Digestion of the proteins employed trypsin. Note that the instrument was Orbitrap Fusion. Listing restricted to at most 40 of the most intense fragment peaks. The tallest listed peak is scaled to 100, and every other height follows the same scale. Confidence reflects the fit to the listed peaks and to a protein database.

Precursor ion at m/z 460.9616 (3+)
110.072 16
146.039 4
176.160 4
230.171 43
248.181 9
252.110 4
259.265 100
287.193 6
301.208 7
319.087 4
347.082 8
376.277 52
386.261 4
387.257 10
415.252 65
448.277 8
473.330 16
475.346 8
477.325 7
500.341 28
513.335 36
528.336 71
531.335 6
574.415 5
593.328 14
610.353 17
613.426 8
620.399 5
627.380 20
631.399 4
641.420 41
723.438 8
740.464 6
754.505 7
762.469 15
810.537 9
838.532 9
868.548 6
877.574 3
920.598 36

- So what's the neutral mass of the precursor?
  The neutral mass is 1379.863 Da, from (m/z − 1.00728) × 3.

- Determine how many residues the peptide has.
  Residue count: 8.

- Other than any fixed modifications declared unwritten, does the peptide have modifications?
  Yes. What should be reported: a TMT 6/10/11-plex tag on the N-terminus and a TMT 6/10/11-plex tag on K8.

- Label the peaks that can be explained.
  y1 at 376.277, y2 at 513.335, y3 at 627.380, y4 at 740.464, b1 at 287.193, b2 at 415.252, b3 at 528.336, b4 at 641.420, b5 at 754.505, b6 at 868.548, y3-NH3 at 610.353, y4-NH3 at 723.438, a2 at 387.257, a3 at 500.341, a4 at 613.426, internal-NH at 252.110, H immonium at 110.072, tag ion at 230.171

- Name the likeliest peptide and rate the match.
  [TMT6plex]-GQILINHK[TMT6plex] (99%)

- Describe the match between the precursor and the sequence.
  The error is -1.8 ppm, given a calculated m/z of 460.9624.

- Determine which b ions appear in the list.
  b1, b2, b3, b4, b5 and b6.

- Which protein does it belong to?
  Cell division ATP-binding protein FtsE (ftsE, O34814), residues 57 to 64.